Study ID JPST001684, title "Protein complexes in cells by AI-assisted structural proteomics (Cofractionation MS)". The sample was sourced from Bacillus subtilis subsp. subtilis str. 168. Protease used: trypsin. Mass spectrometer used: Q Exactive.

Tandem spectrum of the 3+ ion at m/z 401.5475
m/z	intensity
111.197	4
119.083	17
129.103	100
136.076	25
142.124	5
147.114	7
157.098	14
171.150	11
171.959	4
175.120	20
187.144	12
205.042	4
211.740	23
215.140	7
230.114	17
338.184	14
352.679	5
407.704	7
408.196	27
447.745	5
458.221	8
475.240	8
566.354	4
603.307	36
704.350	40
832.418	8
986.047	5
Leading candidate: GVITQTGAHYR (firm, 99%)
Monoisotopic mass: 1201.6204 Da | Organism: Bacillus subtilis | Residues the ladder does not order: G1-V2, I3-T4, G7-A8
Annotation: {"y1": 175.120, "y2": 338.184, "y3": 475.240, "y5": 603.307, "y6": 704.350, "y6++": 352.679, "y7": 832.418, "b2": 157.098, "y3-NH3": 458.221, "y7-H2O++": 407.704, "y7-NH3++": 408.196, "a2": 129.103, "int(IT-CO)": 187.144, "int(IT)": 215.140, "int(TQ)": 230.114, "immonium Y": 136.076}